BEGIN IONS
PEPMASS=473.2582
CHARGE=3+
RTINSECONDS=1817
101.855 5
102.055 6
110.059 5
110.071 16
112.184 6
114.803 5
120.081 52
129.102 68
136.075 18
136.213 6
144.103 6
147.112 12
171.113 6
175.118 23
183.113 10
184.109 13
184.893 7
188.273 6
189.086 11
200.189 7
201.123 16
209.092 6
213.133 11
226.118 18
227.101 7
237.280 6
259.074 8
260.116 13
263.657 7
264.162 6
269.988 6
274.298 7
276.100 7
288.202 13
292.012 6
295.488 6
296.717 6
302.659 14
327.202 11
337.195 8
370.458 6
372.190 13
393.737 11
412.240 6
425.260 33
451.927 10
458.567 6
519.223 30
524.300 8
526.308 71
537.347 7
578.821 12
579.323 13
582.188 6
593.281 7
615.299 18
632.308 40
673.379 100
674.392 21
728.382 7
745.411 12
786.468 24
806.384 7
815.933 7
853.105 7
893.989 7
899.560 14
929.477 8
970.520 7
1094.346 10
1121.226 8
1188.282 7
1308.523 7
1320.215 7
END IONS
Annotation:
110.07  H immonium
120.08  F immonium
175.12  y(1)
213.13  y(3)(2+)
226.12  b(2)-H2O
227.10  b(2)-NH3
260.12  b(4)(2+)
263.66  y(4)(2+)
276.10  int QM(ox)
288.20  y(2)
337.20  y(5)(2+)
372.19  b(3)
393.74  y(6)(2+)
425.26  y(3)
451.93  parent-CH4SO(3+)
519.22  b(4)
526.31  y(4)
578.82  y(9)-H2O(2+)
579.32  y(9)-H2O(2+) M+1
632.31  b(5)
673.38  y(5)
786.47  y(6)
899.56  y(7)
Candidate: DKQM(ox)LLFTHIR - very high
Modifications: oxidation on M4 | Chemical formula: C63H104N18O17S | Mass error: -1.4 ppm | Share of listed intensity explained: 53% | Protein's organism: Homo sapiens | Precursor neutral mass: 1416.753 Da

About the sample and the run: Taxon: Homo sapiens. The protease here was trypsin. Fragmentation method: HCD.